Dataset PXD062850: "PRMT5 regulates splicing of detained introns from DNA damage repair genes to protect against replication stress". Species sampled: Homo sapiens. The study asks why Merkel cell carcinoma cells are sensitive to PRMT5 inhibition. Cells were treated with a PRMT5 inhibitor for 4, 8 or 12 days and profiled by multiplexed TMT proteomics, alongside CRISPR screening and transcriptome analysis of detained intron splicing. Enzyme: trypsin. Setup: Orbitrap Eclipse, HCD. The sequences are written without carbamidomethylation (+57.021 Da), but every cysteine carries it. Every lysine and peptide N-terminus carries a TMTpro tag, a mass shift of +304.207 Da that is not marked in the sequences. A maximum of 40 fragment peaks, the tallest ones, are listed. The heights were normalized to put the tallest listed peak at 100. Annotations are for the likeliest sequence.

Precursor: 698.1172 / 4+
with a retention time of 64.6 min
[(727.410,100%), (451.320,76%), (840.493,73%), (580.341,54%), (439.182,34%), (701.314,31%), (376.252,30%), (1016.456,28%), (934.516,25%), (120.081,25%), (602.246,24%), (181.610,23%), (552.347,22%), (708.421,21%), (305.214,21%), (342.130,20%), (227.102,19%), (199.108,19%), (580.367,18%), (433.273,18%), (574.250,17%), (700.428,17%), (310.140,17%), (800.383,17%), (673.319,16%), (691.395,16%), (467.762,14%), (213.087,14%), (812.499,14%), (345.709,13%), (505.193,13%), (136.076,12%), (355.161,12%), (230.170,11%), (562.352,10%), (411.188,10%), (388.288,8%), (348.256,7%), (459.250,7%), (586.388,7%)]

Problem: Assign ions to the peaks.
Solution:
ion	m/z
y1	451.320
y2	580.367
y3	708.421
y5	934.516
y5^2+	467.762
b1	376.252
b2	433.273
b3	580.341
b4	727.410
b5	840.493
y2-H2O	562.352
y3-NH3	691.395
y3-H2O^2+	345.709
y5-NH3^2+	459.250
a1	348.256
a3	552.347
a5	812.499
int. PE-CO	199.108
int. PD	213.087
int. PE	227.102
int. PPD	310.140
int. PDE	342.130
int. PEQ	355.161
int. PPDE	439.182
int. PDEY	505.193
int. PPDEY	602.246
int. PPDEYV	701.314
imm F	120.081
imm Y	136.076
intact tag	305.214

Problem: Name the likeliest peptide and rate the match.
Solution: AGFFLPPDEYVVTDPEQEK (prob. 0.99)

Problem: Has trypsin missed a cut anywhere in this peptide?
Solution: It has none.

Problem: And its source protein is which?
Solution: Mediator of DNA damage checkpoint protein 1 (MDC1, Q14676), residues 1959 to 1977.

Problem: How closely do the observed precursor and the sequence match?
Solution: The mass error is -2.1 ppm, as the calculated m/z is 698.1187.